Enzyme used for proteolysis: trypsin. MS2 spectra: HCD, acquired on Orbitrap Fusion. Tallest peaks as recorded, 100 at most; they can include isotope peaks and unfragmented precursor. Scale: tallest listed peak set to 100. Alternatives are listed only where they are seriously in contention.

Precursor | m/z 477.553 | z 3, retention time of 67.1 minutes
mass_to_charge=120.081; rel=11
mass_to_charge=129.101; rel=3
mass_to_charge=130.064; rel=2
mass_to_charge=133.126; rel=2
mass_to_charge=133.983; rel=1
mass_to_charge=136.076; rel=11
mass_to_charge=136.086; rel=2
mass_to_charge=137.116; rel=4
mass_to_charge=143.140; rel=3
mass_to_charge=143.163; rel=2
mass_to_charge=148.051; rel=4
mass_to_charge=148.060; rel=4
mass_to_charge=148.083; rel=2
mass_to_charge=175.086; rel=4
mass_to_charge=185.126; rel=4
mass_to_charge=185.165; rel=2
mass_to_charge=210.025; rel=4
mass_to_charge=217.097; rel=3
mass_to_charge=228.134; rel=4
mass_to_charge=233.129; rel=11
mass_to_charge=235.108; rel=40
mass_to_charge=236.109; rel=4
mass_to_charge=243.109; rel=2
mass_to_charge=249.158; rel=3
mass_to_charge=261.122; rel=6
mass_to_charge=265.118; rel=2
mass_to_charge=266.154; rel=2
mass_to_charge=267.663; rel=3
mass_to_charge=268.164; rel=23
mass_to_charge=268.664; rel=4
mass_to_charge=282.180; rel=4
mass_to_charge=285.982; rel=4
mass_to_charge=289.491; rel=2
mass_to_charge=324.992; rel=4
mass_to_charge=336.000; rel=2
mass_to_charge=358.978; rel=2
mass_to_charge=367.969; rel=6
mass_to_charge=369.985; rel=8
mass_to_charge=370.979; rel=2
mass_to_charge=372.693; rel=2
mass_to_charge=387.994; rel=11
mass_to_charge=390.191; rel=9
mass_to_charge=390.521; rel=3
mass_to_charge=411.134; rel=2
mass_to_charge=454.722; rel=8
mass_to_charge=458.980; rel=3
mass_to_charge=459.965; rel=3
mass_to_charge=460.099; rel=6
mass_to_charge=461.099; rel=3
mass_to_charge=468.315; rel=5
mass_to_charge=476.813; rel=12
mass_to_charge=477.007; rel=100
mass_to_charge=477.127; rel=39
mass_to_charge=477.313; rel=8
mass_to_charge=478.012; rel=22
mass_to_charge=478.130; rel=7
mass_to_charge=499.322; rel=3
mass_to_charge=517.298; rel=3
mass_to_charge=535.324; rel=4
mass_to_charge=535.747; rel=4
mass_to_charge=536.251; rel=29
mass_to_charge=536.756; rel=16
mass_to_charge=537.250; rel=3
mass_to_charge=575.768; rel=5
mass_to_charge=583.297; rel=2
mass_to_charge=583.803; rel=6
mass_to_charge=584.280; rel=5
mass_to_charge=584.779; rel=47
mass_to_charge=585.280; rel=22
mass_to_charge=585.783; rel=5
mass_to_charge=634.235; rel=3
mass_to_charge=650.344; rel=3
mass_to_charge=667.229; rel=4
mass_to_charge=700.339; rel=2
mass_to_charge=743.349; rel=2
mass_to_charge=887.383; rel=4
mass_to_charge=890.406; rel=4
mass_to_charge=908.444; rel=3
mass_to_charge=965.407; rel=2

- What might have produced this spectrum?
  1. DFPYEEDSR(+10)PR(+10) (very high)

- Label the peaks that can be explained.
  120.081 = immonium F, 136.076 = immonium Y, 185.126 = y1, 233.129 = internal-PY-CO, 235.108 = a2, 236.109 = a2 13C, 261.122 = internal-PY, 268.164 = y4 2+, 268.664 = y4 2+ 13C, 282.180 = y2, 390.191 = y6 2+, 454.722 = y7 2+, 535.324 = y4, 536.251 = y8 2+, 536.756 = y8 2+ 13C, 575.768 = y9-H2O 2+, 584.779 = y9 2+, 585.280 = y9 2+ 13C, 585.783 = y9 2+ 13C2, 634.235 = internal-PYEED, 650.344 = y5, 890.406 = y7-H2O, 908.444 = y7

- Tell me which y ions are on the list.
  y1, y2, y4, y5, y6, y7, y8 and y9.

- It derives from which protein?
  Splicing factor 45 (RBM17, Q96I25), residues 191 to 201.

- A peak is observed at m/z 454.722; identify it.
  m/z 454.722 is assigned as y7 2+, that is, the last 7 residues (EEDSRPR), charge 2+.

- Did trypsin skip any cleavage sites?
  No.